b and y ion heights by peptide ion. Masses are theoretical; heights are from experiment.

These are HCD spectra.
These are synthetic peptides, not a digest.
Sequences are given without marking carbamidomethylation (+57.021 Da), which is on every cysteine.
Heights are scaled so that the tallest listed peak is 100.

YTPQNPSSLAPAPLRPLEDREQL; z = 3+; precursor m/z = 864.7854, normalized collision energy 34
<peaks>
[995.042,100] <y_18 2+>
[1052.063,41] <y_19 2+>
[767.423,30] <y_13 2+>
[946.515,17] <y_17 2+>
[802.941,17] <y_14 2+>
[1164.619,16] <y_21 2+>
[545.304,13] <y_4>
[902.999,9] <y_16 2+>
[660.331,7] <y_5>
[859.483,5] <y_15 2+>
[1116.093,5] <y_20 2+>
[999.511,5] <y_8>
[265.118,4] <b_2>
[132.102,3] <y_1>
</peaks>

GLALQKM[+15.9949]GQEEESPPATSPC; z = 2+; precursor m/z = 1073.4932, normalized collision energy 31
<peaks>
[276.101,100] <y_2>
[729.324,61] <y_7>
[363.133,22] <y_3>
[1417.663,13] <b_13>
[179.048,12] <y_1>
[632.271,8] <y_6>
[242.150,7] <b_3>
[816.356,5] <y_8>
[1330.631,5] <b_12>
[464.181,3] <y_4>
[1072.546,3] <b_10>
[758.423,3] <b_7>
[1201.588,3] <b_11>
[943.503,3] <b_9>
[355.234,3] <b_4>
[483.293,2] <b_5>
[841.906,1] <b_16 2+>
[171.113,1] <b_2>
[935.946,1] <b_18 2+>
[757.861,1] <b_14 2+>
[1870.885,1] <b_18>
[1682.805,1] <b_16>
[1514.716,1] <b_14>
[611.388,1] <b_6>
[892.430,1] <b_17 2+>
</peaks>

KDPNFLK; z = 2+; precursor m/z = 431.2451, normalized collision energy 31
<peaks>
[618.361,100] <y_5>
[733.388,31] <y_6>
[147.113,22] <y_1>
[602.293,14] <b_5>
[244.129,13] <b_2>
[407.265,9] <y_3>
[715.377,7] <b_6>
[260.197,7] <y_2>
[455.225,7] <b_4>
[309.684,6] <y_5 2+>
[521.308,5] <y_4>
[261.158,1] <y_4 2+>
</peaks>

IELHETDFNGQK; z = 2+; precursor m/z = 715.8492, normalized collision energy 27
<peaks>
[538.244,100] <y_9 2+>
[594.786,90] <y_10 2+>
[938.421,65] <y_8>
[243.134,46] <b_2>
[809.379,38] <y_7>
[1075.480,33] <y_9>
[493.277,26] <b_4>
[659.307,24] <y_11 2+>
[622.320,24] <b_5>
[593.304,24] <y_5>
[838.394,16] <b_7>
[1188.564,13] <y_10>
[147.113,13] <y_1>
[332.193,10] <y_3>
[708.331,10] <y_6>
[1284.585,9] <b_11>
[446.236,8] <y_4>
[1156.527,6] <b_10>
[356.218,6] <b_3>
[985.463,6] <b_8>
[723.367,5] <b_6>
[1099.505,4] <b_9>
[275.171,4] <y_2>
[578.767,3] <b_10 2+>
[550.256,2] <b_9 2+>
[1317.607,2] <y_11>
[362.187,2] <b_6 2+>
[493.235,1] <b_8 2+>
</peaks>

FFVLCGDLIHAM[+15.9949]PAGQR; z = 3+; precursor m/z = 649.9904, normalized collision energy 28
<peaks>
[295.144,100] <b_2>
[721.337,94] <y_13 2+>
[777.879,93] <y_14 2+>
[827.414,59] <y_15 2+>
[641.322,40] <y_12 2+>
[394.213,37] <b_3>
[746.361,33] <y_7>
[883.420,26] <y_8>
[528.289,21] <y_5>
[442.214,12] <y_8 2+>
[675.324,7] <y_6>
[555.298,7] <y_10 2+>
[900.948,6] <y_16 2+>
[996.504,5] <y_9>
[175.119,4] <y_1>
[612.811,4] <y_11 2+>
[498.756,4] <y_9 2+>
[507.297,3] <b_4>
[1109.588,1] <y_10>
[1281.637,1] <y_12>
[667.327,1] <b_5>
[303.178,1] <y_2>
[1441.667,1] <y_13>
</peaks>

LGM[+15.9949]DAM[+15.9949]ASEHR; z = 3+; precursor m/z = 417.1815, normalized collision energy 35
<peaks>
[599.290,100] <y_5>
[528.253,78] <y_4>
[175.119,65] <y_1>
[312.178,61] <y_2>
[746.325,34] <y_6>
[441.220,28] <y_3>
[171.113,22] <b_2>
[932.389,22] <y_8>
[504.212,15] <b_5>
[466.698,15] <y_8 2+>
[373.666,13] <y_6 2+>
[817.362,12] <y_7>
[433.175,8] <b_4>
</peaks>

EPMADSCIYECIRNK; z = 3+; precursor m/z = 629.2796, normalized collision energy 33
<peaks>
[982.477,100] <y_7>
[764.848,71] <y_12 2+>
[729.329,62] <y_11 2+>
[819.414,48] <y_6>
[671.816,47] <y_10 2+>
[690.372,41] <y_5>
[830.368,31] <y_13 2+>
[1095.562,27] <y_8>
[417.257,23] <y_3>
[628.300,18] <y_9 2+>
[147.113,18] <y_1>
[548.284,8] <y_8 2+>
[530.341,8] <y_4>
[491.742,8] <y_7 2+>
[1255.592,8] <y_9>
[261.156,7] <y_2>
[345.689,4] <y_5 2+>
</peaks>

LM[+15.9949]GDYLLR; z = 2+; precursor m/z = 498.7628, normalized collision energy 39
<peaks>
[564.350,100] <y_4>
[736.399,98] <y_6>
[175.119,66] <y_1>
[288.203,28] <y_2>
[401.287,24] <y_3>
[679.377,17] <y_5>
[261.127,10] <b_2>
[883.434,9] <y_7>
[318.148,2] <b_3>
[433.175,1] <b_4>
[442.221,1] <y_7 2+>
[596.238,1] <b_5>
[282.679,1] <y_4 2+>
[340.192,1] <y_5 2+>
</peaks>

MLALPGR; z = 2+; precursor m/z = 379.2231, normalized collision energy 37
<peaks>
[513.314,100] <y_5>
[329.193,73] <y_3>
[175.119,39] <y_1>
[626.398,26] <y_6>
[245.132,26] <b_2>
[442.277,22] <y_4>
[316.169,10] <b_3>
[232.140,5] <y_2>
[221.642,1] <y_4 2+>
</peaks>

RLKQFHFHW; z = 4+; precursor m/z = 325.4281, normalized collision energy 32
<peaks>
[270.192,100] <b_2>
[342.156,62] <y_2>
[398.287,53] <b_3>
[405.740,52] <b_6 2+>
[205.097,43] <y_1>
[313.645,28] <y_4 2+>
[489.224,26] <y_3>
[526.346,15] <b_4>
[479.275,14] <b_7 2+>
[673.414,12] <b_5>
[626.283,11] <y_4>
[263.677,10] <b_4 2+>
[387.180,9] <y_5 2+>
[810.473,9] <b_6>
[773.352,5] <y_5>
</peaks>

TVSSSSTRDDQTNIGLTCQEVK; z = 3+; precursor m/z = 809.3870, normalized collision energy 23
<peaks>
[1113.519,100] <y_20 2+>
[934.466,60] <y_8>
[201.123,23] <b_2>
[746.847,16] <b_14 2+>
[764.361,16] <y_6>
[1070.003,14] <y_19 2+>
[690.305,13] <b_13 2+>
[982.971,9] <y_17 2+>
[1026.487,8] <y_18 2+>
[663.313,7] <y_5>
[877.445,7] <y_7>
[1379.603,6] <b_13>
[524.279,5] <y_9 2+>
[633.284,5] <b_12 2+>
[1161.593,4] <y_10>
[582.760,4] <b_11 2+>
[1164.513,4] <b_11>
[147.113,3] <y_1>
[939.455,3] <y_16 2+>
</peaks>

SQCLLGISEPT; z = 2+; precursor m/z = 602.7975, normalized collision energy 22
<peaks>
[602.297,100] <b_5>
[217.118,93] <y_2>
[603.298,54] <y_6>
[772.402,25] <b_7>
[433.193,14] <y_4>
[489.213,12] <b_4>
[988.477,9] <b_9>
[659.318,8] <b_6>
[859.434,4] <b_8>
[546.277,4] <y_5>
[716.383,4] <y_7>
[346.161,3] <y_3>
[216.098,3] <b_2>
</peaks>

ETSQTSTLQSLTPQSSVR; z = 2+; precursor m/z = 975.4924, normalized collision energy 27
<peaks>
[673.363,100] <y_6>
[1102.585,59] <y_10>
[974.527,49] <y_9>
[774.410,48] <y_7>
[1215.669,26] <y_11>
[1403.749,24] <y_13>
[1504.797,24] <y_14>
[887.495,18] <y_8>
[1316.717,16] <y_12>
[175.119,8] <y_1>
[1277.622,8] <b_12>
</peaks>